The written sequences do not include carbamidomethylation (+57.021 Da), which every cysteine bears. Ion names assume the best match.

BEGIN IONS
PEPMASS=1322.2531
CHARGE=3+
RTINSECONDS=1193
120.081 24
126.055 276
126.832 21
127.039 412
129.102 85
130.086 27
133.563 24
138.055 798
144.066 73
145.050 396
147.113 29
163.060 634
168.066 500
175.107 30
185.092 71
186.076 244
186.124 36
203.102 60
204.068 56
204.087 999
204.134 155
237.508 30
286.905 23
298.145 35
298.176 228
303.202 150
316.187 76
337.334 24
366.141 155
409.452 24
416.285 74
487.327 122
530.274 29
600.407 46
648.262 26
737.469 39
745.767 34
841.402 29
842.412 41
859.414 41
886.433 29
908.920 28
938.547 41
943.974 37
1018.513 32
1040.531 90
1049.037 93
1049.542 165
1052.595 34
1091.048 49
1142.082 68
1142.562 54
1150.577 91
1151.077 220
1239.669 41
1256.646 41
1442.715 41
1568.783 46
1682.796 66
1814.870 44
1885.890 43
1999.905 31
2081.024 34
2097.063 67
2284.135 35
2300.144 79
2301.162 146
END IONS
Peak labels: no ion series assigned
Best candidate: no confident match
Measured neutral mass: 3963.737 Da

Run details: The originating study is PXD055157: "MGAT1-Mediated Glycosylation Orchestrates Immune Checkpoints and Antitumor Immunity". The sample was sourced from Homo sapiens. The proteins had been digested by trypsin. Recorded with HCD fragmentation (instrument: Q Exactive Plus).